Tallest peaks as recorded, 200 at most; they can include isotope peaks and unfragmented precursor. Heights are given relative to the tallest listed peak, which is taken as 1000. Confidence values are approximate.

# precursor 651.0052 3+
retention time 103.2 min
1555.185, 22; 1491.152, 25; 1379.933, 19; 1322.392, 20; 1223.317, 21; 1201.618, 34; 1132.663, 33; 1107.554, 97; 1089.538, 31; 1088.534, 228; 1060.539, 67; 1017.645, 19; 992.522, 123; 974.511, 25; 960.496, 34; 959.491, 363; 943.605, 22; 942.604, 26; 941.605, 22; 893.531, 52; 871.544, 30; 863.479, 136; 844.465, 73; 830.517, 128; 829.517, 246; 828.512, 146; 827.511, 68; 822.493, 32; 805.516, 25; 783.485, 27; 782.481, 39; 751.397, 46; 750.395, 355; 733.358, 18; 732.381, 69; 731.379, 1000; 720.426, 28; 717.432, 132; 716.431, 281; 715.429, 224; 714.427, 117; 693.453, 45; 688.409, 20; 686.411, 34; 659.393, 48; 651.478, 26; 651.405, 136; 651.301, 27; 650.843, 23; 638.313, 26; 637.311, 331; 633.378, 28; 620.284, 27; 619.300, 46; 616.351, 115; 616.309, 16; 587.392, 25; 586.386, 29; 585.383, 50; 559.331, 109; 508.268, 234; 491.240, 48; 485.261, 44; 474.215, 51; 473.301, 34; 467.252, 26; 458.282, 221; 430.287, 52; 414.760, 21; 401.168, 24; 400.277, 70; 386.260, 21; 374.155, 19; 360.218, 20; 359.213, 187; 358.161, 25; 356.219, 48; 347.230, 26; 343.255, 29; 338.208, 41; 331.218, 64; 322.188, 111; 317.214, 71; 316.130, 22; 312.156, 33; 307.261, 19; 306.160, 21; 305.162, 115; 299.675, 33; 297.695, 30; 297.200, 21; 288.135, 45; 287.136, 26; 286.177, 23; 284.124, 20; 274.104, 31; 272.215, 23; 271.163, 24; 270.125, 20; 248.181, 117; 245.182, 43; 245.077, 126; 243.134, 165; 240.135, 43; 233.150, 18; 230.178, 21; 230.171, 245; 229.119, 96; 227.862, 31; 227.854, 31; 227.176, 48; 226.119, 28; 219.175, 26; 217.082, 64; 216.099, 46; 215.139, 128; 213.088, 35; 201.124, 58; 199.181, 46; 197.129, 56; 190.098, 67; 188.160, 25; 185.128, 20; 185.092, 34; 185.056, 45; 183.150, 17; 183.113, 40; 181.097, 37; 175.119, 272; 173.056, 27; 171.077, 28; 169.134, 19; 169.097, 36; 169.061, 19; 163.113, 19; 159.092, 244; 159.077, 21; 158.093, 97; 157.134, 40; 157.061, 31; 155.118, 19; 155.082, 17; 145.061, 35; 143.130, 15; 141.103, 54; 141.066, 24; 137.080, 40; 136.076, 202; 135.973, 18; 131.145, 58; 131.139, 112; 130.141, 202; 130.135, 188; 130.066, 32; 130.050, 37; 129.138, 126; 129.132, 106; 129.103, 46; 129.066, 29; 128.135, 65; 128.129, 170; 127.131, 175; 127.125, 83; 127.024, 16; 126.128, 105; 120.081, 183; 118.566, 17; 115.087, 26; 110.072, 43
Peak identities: 175.119 -> y1 +R; 322.188 -> y2 +F; 508.268 -> y3 +W; 637.311 -> y4 +E; 750.395 -> y5 +L; 863.479 -> y6 +L; 992.522 -> y7 +E; 1107.554 -> y8 +D; 359.213 -> b1 +(tmt)-E; 458.282 -> b2 +V; 559.331 -> b3 +T; 616.351 -> b4 +G; 731.379 -> b5 +D; 844.465 -> b6 +I; 959.491 -> b7 +D; 1088.534 -> b8 +E; 1201.618 -> b9 +L; 158.093 -> y1-17; 305.162 -> y2-17; 491.240 -> y3-17; 619.300 -> y4-18; 620.284 -> y4-17; 974.511 -> y7-18; 331.218 -> a1; 430.287 -> a2; 1060.539 -> a8; 141.066 -> int(TG-18); 145.061 -> int(GD-28); 159.077 -> int(TG); 173.056 -> int(GD); 183.113 -> int(VT-18); 199.181 -> int(LL-28); 201.124 -> int(VT); 215.139 -> int(EL-28); 217.082 -> int(DE-28); 227.176 -> int(LL); 229.119 -> int(DI); 243.134 -> int(EL); 245.077 -> int(DE); 274.104 -> int(TGD); 288.135 -> int(EW-28); 316.130 -> int(EW); 338.208 -> int(ELL-18); 356.219 -> int(ELL); 358.161 -> int(IDE); 401.168 -> int(GDID); 485.261 -> int(ELLE); 120.081 -> imm F; 159.092 -> imm W; 230.171 -> cleaved tag; 126.128 -> reporter; 127.125 -> reporter; 127.131 -> reporter; 128.129 -> reporter; 128.135 -> reporter; 129.132 -> reporter; 129.138 -> reporter; 130.135 -> reporter; 130.141 -> reporter; 131.139 -> reporter; 131.145 -> reporter; 360.218 -> b1 M+1; 638.313 -> y4 M+1; 732.381 -> b5 M+1; 751.397 -> y5 M+1; 960.496 -> b7 M+1; 1089.538 -> b8 M+1
Call: (tmt)-EVTGDIDELLEWFR, probability 99%
Molecular formula: C86[13C]4H136N19[15N]O28 | Calculated monoisotopic mass: 1949.9937 Da | Cleavages seen: 13 of 13 | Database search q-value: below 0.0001 | Source protein: Short stop, isoform H (shot, A1Z9J3) | Position in protein: 6982-6995 | Organism: Drosophila melanogaster | Order not shown by the fragments: none

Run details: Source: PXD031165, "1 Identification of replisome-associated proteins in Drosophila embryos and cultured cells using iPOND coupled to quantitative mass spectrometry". The sample comes from Drosophila melanogaster. Sample details: extract: iPOND streptavidin pull-down of EdU-labelled nascent chromatin; multiplexed conditions: EdU pulse and thymidine chase replicates. Digestion enzyme: trypsin. Fragmentation type: HCD.